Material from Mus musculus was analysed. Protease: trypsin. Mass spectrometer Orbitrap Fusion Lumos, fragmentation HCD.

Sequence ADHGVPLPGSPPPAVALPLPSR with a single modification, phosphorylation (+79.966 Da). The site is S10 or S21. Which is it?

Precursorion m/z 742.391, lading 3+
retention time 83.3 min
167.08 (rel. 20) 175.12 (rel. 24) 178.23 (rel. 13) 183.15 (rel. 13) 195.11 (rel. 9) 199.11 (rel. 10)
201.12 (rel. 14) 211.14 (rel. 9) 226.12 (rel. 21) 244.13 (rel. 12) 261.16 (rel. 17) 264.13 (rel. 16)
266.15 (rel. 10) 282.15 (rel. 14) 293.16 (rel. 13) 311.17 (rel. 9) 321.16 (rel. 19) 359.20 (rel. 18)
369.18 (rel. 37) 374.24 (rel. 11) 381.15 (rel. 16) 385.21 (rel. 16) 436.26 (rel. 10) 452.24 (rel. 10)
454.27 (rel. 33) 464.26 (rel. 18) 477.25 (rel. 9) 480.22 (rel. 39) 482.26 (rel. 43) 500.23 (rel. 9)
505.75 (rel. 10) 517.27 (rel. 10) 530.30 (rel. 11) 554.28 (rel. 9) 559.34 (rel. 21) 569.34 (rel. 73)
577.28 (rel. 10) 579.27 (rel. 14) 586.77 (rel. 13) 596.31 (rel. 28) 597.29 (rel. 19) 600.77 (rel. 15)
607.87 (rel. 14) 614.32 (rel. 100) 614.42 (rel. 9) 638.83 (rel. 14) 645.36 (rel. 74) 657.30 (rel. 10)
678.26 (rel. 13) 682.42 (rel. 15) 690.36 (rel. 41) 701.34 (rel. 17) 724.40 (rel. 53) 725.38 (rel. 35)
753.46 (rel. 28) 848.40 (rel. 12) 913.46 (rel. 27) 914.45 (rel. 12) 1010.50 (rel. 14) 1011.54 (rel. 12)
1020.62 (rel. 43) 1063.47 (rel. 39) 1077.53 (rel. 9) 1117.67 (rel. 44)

The fragment evidence, y5 at 569.34, y10 at 1020.62 and y11 at 1117.67, agrees with S10 but not with S21. The location is S10: ADHGVPLPGS(ph)PPPAVALPLPSR.

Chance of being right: 0.99
Interpreted peaks:
| m/z | ion |
|---|---|
| 569.34 | y5 |
| 1117.67 | y11 |
| 1020.62 | y10 |
| 690.36 | b7 |
| 480.22 | b5 |
| 753.46 | y7 |
| 913.46 | b10-H3PO4 |
| 175.12 | y1 |
| 559.34 | y11^2 |
| 359.20 | y3 |
| 381.15 | b4 |
| 682.42 | y6 |
| 1010.50 | b11-H3PO4 |
| 607.87 | y12^2 |
| 1011.54 | y20-NH3^2 |
| 436.26 | int(PPAVA) |
| 266.15 | int(PPA) |
| 505.75 | b11-H3PO4^2 |
| 554.28 | b12-H3PO4^2 |